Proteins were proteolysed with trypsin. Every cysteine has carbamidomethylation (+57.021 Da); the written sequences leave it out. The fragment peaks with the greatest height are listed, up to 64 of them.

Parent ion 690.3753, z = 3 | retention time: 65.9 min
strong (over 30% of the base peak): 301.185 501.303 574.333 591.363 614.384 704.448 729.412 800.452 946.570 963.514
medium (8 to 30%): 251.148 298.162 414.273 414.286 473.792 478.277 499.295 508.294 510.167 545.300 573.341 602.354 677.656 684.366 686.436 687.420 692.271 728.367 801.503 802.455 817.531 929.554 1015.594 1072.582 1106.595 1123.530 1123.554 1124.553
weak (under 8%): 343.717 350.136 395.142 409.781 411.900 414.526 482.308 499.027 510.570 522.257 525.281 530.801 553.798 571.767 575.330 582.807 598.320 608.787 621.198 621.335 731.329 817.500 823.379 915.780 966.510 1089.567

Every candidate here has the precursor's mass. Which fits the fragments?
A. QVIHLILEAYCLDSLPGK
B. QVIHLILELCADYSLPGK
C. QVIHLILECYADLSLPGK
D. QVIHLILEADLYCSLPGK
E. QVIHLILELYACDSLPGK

Option C. Ion matches (b and y): 11 for A, 10 for B, 17 for C, 10 for D and 10 for E.

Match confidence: almost certain
Fragment matches: IH internal = 251.148; y3 = 301.185; b6-H2O++ = 343.717; YAD internal = 350.136; y4 = 414.273; b8++ = 473.792; b4 = 478.277; y5 = 501.303; CYAD internal = 510.167; b9-NH3++ = 545.300; b9++ = 553.798; b5-H2O = 573.341; b5-NH3 = 574.333; b5 = 591.363; y6 = 614.384; p-H2O+++ = 684.366; b6-H2O = 686.436; b6-NH3 = 687.420; b6 = 704.448; b12++ = 728.367; y7 = 729.412; y8 = 800.452; b7 = 817.531; b8-NH3 = 929.554; b8 = 946.570; y9 = 963.514; b9-NH3 = 1089.567; b9 = 1106.595; y10 = 1123.554; y10 13C = 1124.553